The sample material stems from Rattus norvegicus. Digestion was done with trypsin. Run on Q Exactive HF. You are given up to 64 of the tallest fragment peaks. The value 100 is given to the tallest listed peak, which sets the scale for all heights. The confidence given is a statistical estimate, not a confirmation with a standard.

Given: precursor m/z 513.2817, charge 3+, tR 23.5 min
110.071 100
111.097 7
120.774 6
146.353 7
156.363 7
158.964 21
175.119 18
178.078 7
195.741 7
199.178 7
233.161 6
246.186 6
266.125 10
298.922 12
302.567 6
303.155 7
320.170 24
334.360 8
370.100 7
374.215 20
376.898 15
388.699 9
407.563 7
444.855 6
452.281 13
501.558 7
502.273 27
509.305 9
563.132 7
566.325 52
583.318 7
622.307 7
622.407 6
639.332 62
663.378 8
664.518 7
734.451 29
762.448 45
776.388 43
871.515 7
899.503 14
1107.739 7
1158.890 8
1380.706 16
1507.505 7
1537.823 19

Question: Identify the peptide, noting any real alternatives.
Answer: (tmtpro)-FGGPVHHQAQR (very high)

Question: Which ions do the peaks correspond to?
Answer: 110.071 [imm. H], 175.119 [y1], 266.125 [int(HQ)], 320.170 [y5^2+], 374.215 [y3], 388.699 [y6^2+], 452.281 [b1], 502.273 [y4], 509.305 [b2], 566.325 [b3], 622.307 [y5-NH3], 639.332 [y5], 663.378 [b4], 734.451 [a5], 762.448 [b5], 776.388 [y6], 871.515 [a6], 899.503 [b6], 1537.823 [precursor]